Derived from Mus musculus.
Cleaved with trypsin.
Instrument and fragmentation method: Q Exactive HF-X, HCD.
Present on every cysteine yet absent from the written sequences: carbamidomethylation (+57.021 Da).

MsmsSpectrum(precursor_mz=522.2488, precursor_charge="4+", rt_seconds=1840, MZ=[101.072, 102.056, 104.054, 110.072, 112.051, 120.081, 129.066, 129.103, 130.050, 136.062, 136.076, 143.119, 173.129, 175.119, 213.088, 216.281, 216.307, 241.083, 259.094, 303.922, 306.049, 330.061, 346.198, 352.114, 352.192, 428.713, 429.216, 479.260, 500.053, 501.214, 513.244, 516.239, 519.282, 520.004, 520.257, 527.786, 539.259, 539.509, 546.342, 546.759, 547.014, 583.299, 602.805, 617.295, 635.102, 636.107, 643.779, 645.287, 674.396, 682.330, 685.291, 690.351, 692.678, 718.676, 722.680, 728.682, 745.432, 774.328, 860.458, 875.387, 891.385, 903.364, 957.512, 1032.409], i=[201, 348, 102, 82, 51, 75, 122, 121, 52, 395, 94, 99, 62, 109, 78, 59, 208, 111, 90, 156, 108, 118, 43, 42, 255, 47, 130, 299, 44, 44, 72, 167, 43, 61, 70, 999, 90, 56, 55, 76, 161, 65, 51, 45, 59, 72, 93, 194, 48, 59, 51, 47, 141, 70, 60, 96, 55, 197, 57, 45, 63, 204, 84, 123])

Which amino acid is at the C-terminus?
Arginine [R].

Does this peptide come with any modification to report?
Modifications to report: none.

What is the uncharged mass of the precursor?
2084.966 Da, the result of (m/z minus 1.00728) times 4.

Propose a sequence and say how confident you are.
RTEEEEEEPPDAQTAAKR
Estimated probability: 0.99
Not ruled out: none

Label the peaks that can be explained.
175.119 -> y1 +R | 546.342 -> y5 | 674.396 -> y6 +Q | 745.432 -> y7 +A | 860.458 -> y8 +D | 957.512 -> y9 +P | 479.260 -> y9++ | 527.786 -> y10++ +P | 352.192 -> y10+++ | 516.239 -> b4 | 645.287 -> b5 +E | 774.328 -> b6 +E | 903.364 -> b7 +E | 1032.409 -> b8 +E | 583.299 -> y11-H2O++ | 101.072 -> Q immonium | 102.056 -> E immonium

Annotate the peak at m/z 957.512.
Identity of m/z 957.512: y9 - the last 9 residues (PDAQTAAKR), charge 1+.

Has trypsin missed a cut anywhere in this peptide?
2 in total, after R1 and K17.